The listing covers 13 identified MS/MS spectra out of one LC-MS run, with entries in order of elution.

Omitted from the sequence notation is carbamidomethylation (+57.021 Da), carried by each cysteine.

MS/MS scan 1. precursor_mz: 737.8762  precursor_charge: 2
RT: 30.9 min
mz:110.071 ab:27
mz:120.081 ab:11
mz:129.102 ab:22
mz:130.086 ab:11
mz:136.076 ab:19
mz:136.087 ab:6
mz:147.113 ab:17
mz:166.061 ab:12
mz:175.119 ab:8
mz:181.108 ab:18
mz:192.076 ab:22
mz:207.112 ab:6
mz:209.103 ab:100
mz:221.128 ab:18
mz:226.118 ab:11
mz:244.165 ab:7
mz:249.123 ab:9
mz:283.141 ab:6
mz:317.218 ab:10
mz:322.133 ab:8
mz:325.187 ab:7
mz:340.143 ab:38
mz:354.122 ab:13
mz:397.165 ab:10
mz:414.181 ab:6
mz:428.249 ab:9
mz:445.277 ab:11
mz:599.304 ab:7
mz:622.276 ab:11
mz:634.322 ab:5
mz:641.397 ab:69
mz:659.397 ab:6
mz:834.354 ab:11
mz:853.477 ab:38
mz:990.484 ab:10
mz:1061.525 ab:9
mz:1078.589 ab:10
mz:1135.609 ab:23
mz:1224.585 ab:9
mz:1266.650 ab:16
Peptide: AHMGPQPDPVQGLK
Probability correct: 0.99
Runners-up: nothing close
Chemical formula: C64H103N19O19S
Protein: Uncharacterized protein (JEQ12_012671, A0A6P3EEA7)
Species: Ovis aries
Marked peaks: 147.113 (y1 +K); 317.218 (y3 +GL); 445.277 (y4 +Q); 641.397 (y6 +PV); 853.477 (y8 +PD); 1078.589 (y10 +PQ); 1135.609 (y11 +G); 1266.650 (y12 +M); 209.103 (b2 +AH); 340.143 (b3 +M); 397.165 (b4 +G); 622.276 (b6 +PQ); 834.354 (b8 +PD); 129.102 (y1-H2O); 130.086 (y1-NH3); 428.249 (y4-NH3); 322.133 (b3-H2O); 181.108 (a2); 226.118 (int PQ); 283.141 (int GPQ); 325.187 (int PVQ); 414.181 (int MGPQ); 634.322 (int PQPDPV); 110.071 (imm. H)

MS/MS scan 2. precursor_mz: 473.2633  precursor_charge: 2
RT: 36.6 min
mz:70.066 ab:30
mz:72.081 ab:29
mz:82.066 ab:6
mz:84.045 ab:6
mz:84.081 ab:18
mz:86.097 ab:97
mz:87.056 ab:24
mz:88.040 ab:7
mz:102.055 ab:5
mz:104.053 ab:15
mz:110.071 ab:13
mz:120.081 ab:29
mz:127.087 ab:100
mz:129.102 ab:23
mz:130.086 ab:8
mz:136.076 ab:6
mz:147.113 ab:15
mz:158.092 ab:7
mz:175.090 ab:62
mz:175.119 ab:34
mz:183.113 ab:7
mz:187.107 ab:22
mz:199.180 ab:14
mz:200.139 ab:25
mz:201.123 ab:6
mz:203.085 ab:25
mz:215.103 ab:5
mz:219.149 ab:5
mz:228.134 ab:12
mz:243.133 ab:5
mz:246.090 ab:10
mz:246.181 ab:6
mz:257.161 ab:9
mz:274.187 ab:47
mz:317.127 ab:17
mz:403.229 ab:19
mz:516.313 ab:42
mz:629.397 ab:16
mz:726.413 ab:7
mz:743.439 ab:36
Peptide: AMNIIEVR
Probability correct: 0.99
Runners-up: nothing close
Chemical formula: C40H72N12O12S
Marked peaks: 175.119 (y1 +R); 274.187 (y2 +V); 403.229 (y3 +E); 516.313 (y4 +I); 629.397 (y5 +I); 743.439 (y6 +N); 203.085 (b2 +AM); 317.127 (b3 +N); 158.092 (y1-NH3); 257.161 (y2-NH3); 726.413 (y6-NH3); 175.090 (a2); 200.139 (int NI-CO); 228.134 (int NI); 243.133 (int IE); 246.090 (int MN); 72.081 (imm. V); 84.045 (imm. E-H2O); 86.097 (imm. L/I); 87.056 (imm. N); 102.055 (imm. E); 104.053 (imm. M)

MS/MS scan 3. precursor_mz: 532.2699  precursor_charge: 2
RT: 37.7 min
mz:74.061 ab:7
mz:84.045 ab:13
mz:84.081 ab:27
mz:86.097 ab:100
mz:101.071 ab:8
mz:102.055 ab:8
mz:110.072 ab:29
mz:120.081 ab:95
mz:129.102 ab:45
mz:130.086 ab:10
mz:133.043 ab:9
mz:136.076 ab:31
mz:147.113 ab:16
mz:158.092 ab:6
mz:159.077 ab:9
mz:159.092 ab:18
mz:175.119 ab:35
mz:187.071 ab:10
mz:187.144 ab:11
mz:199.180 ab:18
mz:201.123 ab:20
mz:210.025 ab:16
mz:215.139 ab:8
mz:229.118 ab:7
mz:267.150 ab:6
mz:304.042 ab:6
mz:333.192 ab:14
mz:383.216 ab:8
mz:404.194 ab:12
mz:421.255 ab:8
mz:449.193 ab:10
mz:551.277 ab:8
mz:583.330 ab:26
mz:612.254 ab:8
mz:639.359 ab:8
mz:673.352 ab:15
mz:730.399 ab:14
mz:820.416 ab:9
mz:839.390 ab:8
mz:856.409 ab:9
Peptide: GEFFSLAHR
Probability correct: 0.99
Runners-up: nothing close
Chemical formula: C49H70N14O13
Marked peaks: 175.119 (y1 +R); 383.216 (y3 +AH); 583.330 (y5 +SL); 730.399 (y6 +F); 187.071 (b2 +GE); 158.092 (y1-NH3); 159.077 (a2); 201.123 (int SL); 84.045 (imm. E-H2O); 86.097 (imm. L/I); 102.055 (imm. E); 110.072 (imm. H); 120.081 (imm. F)

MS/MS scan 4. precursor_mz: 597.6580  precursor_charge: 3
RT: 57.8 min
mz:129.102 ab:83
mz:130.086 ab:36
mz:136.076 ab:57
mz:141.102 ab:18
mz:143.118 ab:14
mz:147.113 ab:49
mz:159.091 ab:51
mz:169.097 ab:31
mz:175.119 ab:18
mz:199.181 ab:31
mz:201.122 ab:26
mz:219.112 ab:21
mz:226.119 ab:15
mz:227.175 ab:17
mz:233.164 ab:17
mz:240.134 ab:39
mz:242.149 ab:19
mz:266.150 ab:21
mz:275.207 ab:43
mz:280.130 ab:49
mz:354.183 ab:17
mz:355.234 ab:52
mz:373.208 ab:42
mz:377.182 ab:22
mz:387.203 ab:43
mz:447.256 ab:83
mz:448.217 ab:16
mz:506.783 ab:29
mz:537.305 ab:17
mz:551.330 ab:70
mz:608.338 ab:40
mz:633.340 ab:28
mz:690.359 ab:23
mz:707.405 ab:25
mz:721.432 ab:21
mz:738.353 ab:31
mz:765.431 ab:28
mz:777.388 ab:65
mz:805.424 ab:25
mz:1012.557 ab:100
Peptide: (pyro)-QAPPAAFIPAHVAFDKK
Probability correct: 0.99
Runners-up: nothing close
Chemical formula: C86H127N21O21
Marked peaks: 147.113 (y1 +K); 275.207 (y2 +K); 537.305 (y4 +FD); 608.338 (y5 +A); 707.405 (y6 +V); 1012.557 (y9 +PAH); 506.783 (y9++); 280.130 (b3 +(pyro)-QAP); 377.182 (b4 +P); 448.217 (b5 +A); 129.102 (y1-H2O); 130.086 (y1-NH3); 373.208 (y3-NH3); 240.134 (int PAA); 266.150 (int APP); 387.203 (int PAAF)

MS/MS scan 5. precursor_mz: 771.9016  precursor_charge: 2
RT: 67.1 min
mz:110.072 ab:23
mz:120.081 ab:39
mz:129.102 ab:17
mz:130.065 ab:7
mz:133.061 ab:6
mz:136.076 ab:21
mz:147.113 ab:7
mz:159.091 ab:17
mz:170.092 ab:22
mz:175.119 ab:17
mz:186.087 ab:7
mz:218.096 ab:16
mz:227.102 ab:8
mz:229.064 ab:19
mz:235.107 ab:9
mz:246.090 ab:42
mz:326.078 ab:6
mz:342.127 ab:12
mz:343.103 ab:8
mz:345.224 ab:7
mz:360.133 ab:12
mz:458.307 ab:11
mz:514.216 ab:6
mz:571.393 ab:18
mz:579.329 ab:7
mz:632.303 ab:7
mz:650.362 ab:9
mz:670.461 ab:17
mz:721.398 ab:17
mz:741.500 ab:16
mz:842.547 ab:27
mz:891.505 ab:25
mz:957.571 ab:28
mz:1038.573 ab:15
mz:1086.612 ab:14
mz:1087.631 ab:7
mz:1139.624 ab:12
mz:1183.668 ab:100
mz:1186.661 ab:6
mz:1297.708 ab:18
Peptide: MNNPIPSNLKSEAK
Probability correct: 0.90
Runners-up: nothing close
Chemical formula: C65H111N19O22S
Protein: SH3 and SYLF domain containing 1 (SH3YL1, A0AC11AL92)
Species: Ovis aries
Marked peaks: 147.113 (y1 +K); 1086.612 (y10); 1183.668 (y11 +P); 1297.708 (y12 +N); 246.090 (b2 +MN); 360.133 (b3 +N); 129.102 (y1-H2O); 229.064 (b2-NH3); 343.103 (b3-NH3); 218.096 (a2)
Further peaks fit a co-eluting peptide: ANDTTFGLAAGVFTR/2 at m/z 770.89, with 175.119 (y1); 186.087 (b2); 650.362 (y6); 721.398 (y7); 891.505 (y9); 1038.573 (y10); 1139.624 (y11)

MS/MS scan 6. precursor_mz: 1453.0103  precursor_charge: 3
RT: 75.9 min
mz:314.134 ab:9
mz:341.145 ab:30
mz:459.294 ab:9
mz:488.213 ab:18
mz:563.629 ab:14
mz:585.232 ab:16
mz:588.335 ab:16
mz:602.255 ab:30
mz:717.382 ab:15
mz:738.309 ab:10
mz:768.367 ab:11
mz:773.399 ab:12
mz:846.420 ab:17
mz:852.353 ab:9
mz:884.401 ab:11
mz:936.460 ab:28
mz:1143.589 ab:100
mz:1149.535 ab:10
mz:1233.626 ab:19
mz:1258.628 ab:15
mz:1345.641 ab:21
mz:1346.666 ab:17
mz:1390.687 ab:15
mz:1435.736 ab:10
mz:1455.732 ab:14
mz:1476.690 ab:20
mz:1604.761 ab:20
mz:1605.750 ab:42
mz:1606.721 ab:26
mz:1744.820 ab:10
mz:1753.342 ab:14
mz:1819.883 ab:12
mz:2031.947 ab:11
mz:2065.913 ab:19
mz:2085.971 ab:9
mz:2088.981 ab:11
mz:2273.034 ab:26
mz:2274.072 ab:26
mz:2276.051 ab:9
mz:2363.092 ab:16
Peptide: YSPENFNPSLPAPIQHEYPSGPDTIEMSDPTVEEEQALK
Probability correct: 0.90
Runners-up: nothing close
Chemical formula: C192H286N46O68S
Protein: Symplekin (JEQ12_005450, A0A836A459)
Species: Ovis aries
Marked peaks: 459.294 (y4); 588.335 (y5 +E); 717.382 (y6 +E); 846.420 (y7 +E); 1143.589 (y10 +PTV); 1258.628 (y11 +D); 1345.641 (y12 +S); 1476.690 (y13 +M); 1605.750 (y14 +E); 1819.883 (y16 +TI); 2031.947 (y18 +PD); 2088.981 (y19 +G); 2273.034 (y21 +PS); 1604.761 (y29++); 1753.342 (y32++ +PSL); 738.309 (b6); 852.353 (b7 +N); 1149.535 (b10 +PSL); 1744.820 (y32-NH3++); 314.134 (int SPE); 341.145 (int PEN); 488.213 (int PENF); 602.255 (int PENFN); 768.367 (int PIQHEY)

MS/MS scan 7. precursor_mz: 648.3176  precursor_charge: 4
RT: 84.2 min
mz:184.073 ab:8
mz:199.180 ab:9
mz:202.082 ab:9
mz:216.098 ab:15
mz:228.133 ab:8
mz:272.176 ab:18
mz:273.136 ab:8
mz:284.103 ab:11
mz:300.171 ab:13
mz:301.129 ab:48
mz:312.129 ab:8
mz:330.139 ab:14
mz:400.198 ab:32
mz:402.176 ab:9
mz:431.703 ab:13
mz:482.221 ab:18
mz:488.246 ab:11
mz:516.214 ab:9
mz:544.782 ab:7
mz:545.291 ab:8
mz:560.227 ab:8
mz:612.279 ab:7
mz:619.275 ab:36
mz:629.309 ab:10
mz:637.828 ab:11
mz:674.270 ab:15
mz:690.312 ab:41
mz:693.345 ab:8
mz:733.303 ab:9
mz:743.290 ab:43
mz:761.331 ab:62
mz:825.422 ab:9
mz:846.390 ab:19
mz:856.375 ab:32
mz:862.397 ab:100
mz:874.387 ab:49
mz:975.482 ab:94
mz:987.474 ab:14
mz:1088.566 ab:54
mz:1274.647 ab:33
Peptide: YHVCGGSLLNSQWLLTAAHCFR
Probability correct: 0.99
Runners-up: nothing close
Chemical formula: C115H172N34O31S2
Marked peaks: 482.221 (y3 +CFR); 619.275 (y4 +H); 690.312 (y5 +A); 862.397 (y7 +TA); 431.703 (y7++); 975.482 (y8 +L); 488.246 (y8++); 1088.566 (y9 +L); 544.782 (y9++); 1274.647 (y10 +W); 637.828 (y10++); 301.129 (b2 +YH); 400.198 (b3 +V); 560.227 (b4 +C); 674.270 (b6 +GG); 874.387 (b8 +SL); 987.474 (b9 +L); 629.309 (y10-NH3++); 693.345 (y11-NH3++); 743.290 (b7-H2O); 856.375 (b8-H2O); 273.136 (a2); 846.390 (a8); 184.073 (int NS-H2O); 202.082 (int NS); 216.098 (int SQ); 228.133 (int LN); 272.176 (int WL-CO); 300.171 (int WL); 312.129 (int NSQ-H2O); 330.139 (int NSQ); 402.176 (int SQW)

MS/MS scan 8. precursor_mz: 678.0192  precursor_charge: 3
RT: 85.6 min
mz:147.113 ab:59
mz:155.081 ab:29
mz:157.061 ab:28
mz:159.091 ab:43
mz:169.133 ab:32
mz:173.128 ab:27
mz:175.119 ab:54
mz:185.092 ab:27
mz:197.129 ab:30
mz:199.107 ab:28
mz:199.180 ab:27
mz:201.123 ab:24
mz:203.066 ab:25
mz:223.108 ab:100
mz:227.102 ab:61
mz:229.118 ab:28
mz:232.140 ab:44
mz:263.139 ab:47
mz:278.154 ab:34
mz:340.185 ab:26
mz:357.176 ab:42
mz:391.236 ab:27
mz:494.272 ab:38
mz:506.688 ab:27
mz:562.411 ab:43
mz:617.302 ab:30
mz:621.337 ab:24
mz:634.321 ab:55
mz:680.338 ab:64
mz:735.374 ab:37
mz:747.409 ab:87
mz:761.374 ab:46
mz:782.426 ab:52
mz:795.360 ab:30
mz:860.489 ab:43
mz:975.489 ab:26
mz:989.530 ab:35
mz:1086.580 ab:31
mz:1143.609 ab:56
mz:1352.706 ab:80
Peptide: SDSKPVFQGPELLQDLMK
Probability correct: 0.99
Runners-up: nothing close
Chemical formula: C90H146N22O29S
Marked peaks: 147.113 (y1 +K); 278.154 (y2 +M); 391.236 (y3 +L); 634.321 (y5 +QD); 747.409 (y6 +L); 860.489 (y7 +L); 989.530 (y8 +E); 1086.580 (y9 +P); 1143.609 (y10 +G); 203.066 (b2 +SD); 761.374 (b7); 617.302 (y5-NH3); 340.185 (int PEL); 357.176 (int LQD)

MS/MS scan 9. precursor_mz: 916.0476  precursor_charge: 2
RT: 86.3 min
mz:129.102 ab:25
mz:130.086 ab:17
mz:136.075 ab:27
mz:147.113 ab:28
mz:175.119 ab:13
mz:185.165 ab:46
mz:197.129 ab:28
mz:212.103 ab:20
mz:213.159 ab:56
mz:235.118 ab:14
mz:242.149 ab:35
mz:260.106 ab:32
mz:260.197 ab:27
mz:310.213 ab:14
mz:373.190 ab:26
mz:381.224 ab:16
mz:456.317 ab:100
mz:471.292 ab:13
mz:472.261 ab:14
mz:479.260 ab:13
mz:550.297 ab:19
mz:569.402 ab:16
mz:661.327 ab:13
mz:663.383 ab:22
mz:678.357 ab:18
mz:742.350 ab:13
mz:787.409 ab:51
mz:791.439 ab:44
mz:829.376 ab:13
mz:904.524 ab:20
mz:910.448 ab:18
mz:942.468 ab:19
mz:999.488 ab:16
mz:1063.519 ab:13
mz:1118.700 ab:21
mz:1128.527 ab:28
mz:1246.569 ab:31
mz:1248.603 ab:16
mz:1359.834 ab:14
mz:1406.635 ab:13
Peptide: VLMQLQADILHIPVIK
Probability correct: 0.90
Runners-up: nothing close
Chemical formula: C85H147N21O21S
Protein: Glycerol kinase 2 (GK2, A0AC11B6S9)
Species: Ovis aries
Marked peaks: 147.113 (y1 +K); 260.197 (y2 +I); 456.317 (y4 +PV); 569.402 (y5 +I); 1118.700 (y10); 1359.834 (y12 +LQ); 213.159 (b2 +VL); 472.261 (b4 +MQ); 129.102 (y1-H2O); 130.086 (y1-NH3); 185.165 (a2); 310.213 (int IPV); 373.190 (int LMQ); 479.260 (int DILH)

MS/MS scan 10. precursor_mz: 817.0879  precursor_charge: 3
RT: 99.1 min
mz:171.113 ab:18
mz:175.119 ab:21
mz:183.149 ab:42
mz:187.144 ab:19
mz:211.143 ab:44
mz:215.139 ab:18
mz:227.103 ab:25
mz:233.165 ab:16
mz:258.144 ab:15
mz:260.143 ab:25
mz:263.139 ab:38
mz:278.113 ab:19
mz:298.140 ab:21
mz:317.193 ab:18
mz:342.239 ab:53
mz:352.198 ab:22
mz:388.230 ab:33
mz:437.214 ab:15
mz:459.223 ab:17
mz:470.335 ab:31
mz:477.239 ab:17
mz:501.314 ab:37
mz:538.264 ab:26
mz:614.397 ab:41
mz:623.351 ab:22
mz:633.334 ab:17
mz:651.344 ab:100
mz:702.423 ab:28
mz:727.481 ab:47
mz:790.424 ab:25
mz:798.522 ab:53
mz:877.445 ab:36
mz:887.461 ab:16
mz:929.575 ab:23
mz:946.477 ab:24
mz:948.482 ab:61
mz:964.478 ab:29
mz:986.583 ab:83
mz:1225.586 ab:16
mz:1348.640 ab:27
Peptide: TLHEGLPEAYNFDFITMKPIL
Probability correct: 0.99
Runners-up: nothing close
Chemical formula: C115H173N25O32S
Protein: Phospholipase B-like (JEQ12_014919, A0A6P3E3S7)
Species: Ovis aries
Marked peaks: 342.239 (y3 +PIL); 470.335 (y4 +K); 702.423 (y6 +TM); 215.139 (b2 +TL); 352.198 (b3 +H); 538.264 (b5 +EG); 651.344 (b6 +L); 877.445 (b8 +PE); 948.482 (b9 +A); 1225.586 (b11 +YN); 633.334 (b6-H2O); 187.144 (a2); 623.351 (a6); 298.140 (int PEA); 437.214 (int LHEG)
Further peaks fit a co-eluting peptide: VANTPHAVSSPTADLGMALLLAAAR/3 at m/z 816.44, with 171.113 (b2); 175.119 (y1); 317.193 (y3); 388.230 (y4); 501.314 (y5); 614.397 (y6); 727.481 (y7); 790.424 (b8); 798.522 (y8); 986.583 (y10)

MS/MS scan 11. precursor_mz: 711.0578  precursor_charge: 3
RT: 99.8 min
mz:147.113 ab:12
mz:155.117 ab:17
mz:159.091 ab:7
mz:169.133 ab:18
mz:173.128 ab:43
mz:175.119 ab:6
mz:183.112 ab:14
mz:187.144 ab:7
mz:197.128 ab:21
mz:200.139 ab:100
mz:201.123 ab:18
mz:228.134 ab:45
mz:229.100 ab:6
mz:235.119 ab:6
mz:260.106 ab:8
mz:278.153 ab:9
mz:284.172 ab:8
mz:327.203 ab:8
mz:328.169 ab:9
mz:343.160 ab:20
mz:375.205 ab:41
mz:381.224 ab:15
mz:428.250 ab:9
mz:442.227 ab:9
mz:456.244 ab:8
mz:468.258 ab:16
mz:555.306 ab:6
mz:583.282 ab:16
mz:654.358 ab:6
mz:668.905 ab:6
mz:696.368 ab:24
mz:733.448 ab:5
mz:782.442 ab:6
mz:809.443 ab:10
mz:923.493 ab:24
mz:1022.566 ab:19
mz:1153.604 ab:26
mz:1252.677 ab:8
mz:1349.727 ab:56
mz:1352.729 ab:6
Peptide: NIVDLGGLPVMVNILDSPHK
Probability correct: 0.99
Runners-up: nothing close
Chemical formula: C95H159N25O28S
Marked peaks: 147.113 (y1 +K); 284.172 (y2 +H); 381.224 (y3 +P); 468.258 (y4 +S); 583.282 (y5 +D); 696.368 (y6 +L); 809.443 (y7 +I); 923.493 (y8 +N); 1022.566 (y9 +V); 1153.604 (y10 +M); 1252.677 (y11 +V); 1349.727 (y12 +P); 228.134 (b2 +NI); 327.203 (b3 +V); 442.227 (b4 +D); 555.306 (b5 +L); 782.442 (b8 +GGL); 200.139 (a2); 169.133 (int PV-CO); 197.128 (int PV); 235.119 (int PH); 328.169 (int PVM); 343.160 (int DLGG); 456.244 (int NILD)

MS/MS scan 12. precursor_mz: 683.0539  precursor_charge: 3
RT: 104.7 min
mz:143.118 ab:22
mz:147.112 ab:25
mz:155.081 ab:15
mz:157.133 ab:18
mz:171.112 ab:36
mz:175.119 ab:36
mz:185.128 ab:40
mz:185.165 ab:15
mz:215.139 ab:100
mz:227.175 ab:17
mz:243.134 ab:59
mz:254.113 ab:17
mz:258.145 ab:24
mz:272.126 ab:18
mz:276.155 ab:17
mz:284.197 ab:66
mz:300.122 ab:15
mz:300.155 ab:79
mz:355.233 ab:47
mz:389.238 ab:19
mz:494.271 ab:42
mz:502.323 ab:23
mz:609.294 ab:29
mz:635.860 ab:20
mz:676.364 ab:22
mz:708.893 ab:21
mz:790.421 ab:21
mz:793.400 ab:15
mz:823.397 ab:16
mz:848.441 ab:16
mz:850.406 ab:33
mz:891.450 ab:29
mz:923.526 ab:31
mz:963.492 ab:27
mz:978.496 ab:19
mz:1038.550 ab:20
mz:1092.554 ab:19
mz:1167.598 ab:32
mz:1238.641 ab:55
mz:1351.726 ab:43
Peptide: LEGLLAVLAEDGHQVLLEK
Probability correct: 0.99
Runners-up: nothing close
Chemical formula: C92H155N23O29
Protein: Choline O-acetyltransferase (JEQ12_013066, A0A835ZJB8)
Species: Ovis aries
Marked peaks: 147.112 (y1 +K); 276.155 (y2 +E); 389.238 (y3 +L); 502.323 (y4 +L); 923.526 (y8); 1038.550 (y9 +D); 1167.598 (y10 +E); 1238.641 (y11 +A); 1351.726 (y12 +L); 676.364 (y12++); 243.134 (b2 +LE); 300.155 (b3 +G); 258.145 (y2-H2O); 215.139 (a2); 143.118 (int GL-CO); 157.133 (int LA-CO); 171.112 (int GL); 185.128 (int LA); 227.175 (int LL); 284.197 (int GLL); 355.233 (int GLLA)

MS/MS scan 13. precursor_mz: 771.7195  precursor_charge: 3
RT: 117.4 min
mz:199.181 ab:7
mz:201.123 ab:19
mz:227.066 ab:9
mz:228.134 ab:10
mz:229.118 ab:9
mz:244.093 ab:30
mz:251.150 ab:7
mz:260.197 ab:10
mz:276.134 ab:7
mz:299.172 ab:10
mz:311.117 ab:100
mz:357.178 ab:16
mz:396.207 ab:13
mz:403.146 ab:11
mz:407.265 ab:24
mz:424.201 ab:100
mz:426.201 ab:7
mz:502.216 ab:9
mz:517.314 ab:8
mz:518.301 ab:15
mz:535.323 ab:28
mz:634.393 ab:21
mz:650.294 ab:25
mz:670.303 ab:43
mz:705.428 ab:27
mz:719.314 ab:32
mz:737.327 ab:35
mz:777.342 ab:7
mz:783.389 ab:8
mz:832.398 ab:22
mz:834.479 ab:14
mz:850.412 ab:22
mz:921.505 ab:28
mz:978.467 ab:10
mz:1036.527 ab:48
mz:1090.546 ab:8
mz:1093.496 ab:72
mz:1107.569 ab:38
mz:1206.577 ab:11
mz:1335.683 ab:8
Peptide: (ac)-MHIPESLQDLADSEAVQFLK
Probability correct: 0.99
Runners-up: nothing close
Chemical formula: C102H161N25O34S
Protein: Synaptogyrin 4 (SYNGR4, A0AC11BVD5)
Species: Ovis aries
Marked peaks: 260.197 (y2 +LK); 407.265 (y3 +F); 535.323 (y4 +Q); 634.393 (y5 +V); 705.428 (y6 +A); 834.479 (y7 +E); 921.505 (y8 +S); 1036.527 (y9 +D); 1107.569 (y10 +A); 1335.683 (y12 +DL); 311.117 (b2 +(ac)-MH); 424.201 (b3 +I); 650.294 (b5 +PE); 737.327 (b6 +S); 850.412 (b7 +L); 978.467 (b8 +Q); 1093.496 (b9 +D); 1206.577 (b10 +L); 517.314 (y4-H2O); 518.301 (y4-NH3); 1090.546 (y10-NH3); 719.314 (b6-H2O); 832.398 (b7-H2O); 396.207 (a3); 201.123 (int SL); 228.134 (int VQ); 229.118 (int DL); 244.093 (int QD); 251.150 (int HI); 276.134 (int QF); 299.172 (int AVQ); 357.178 (int LQD); 403.146 (int ADSE); 670.303 (int PESLQD)

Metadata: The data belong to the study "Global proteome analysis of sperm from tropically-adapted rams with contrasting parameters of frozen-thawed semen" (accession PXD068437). Source species: Ovis aries. The proteins were cleaved with trypsin. Source instrument: Q Exactive Plus.